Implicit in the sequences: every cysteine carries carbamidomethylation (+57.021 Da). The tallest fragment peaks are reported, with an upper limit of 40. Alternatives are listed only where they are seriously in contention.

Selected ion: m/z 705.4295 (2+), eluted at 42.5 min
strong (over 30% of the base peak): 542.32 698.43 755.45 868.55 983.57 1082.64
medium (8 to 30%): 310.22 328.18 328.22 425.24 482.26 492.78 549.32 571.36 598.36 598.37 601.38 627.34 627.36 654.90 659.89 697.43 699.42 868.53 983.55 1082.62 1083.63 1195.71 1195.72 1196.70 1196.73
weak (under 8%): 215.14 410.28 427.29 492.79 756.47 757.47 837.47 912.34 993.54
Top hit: TILVDLGPNAIRK
Estimated confidence: 0.99
Elemental formula: C63H112N18O18
Calculated monoisotopic mass: 1408.8402 Da
Intensity explained: 57%
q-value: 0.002
Protein match: Tubulin-like protein CetZ (NEF87_004370, A0ABY6HX27)
Residues: 61-73
Species: Candidatus Lokiarchaeum
Neutral mass: 1408.844 Da
Residues the ladder does not order: N9-K13
Fragment ions: y7 at 755.45, y9 at 983.57, b5 at 542.32, y6 at 698.43, y10 at 1082.64, b3 at 328.22, y11(2+) at 598.36, internal-LVD at 328.18, y8 at 868.53, y12(2+) at 654.90, y11 at 1195.71, y5 at 601.38, b3-H2O at 310.22, b4 at 427.29, b2 at 215.14

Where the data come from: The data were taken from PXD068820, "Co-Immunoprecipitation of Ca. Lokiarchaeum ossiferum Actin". The sample was sourced from Candidatus Lokiarchaeum ossiferum. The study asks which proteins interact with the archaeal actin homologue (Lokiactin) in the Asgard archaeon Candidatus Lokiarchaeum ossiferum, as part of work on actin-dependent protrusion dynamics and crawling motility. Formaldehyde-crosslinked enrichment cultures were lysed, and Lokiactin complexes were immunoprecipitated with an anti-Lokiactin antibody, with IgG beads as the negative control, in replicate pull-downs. Conditions of this sample: material: formaldehyde-crosslinked cell lysate; treatment: IgG beads (control); extract: immunoprecipitation, on-bead digest. Protein cleavage by trypsin. Mass spectrometer used: timsTOF HT.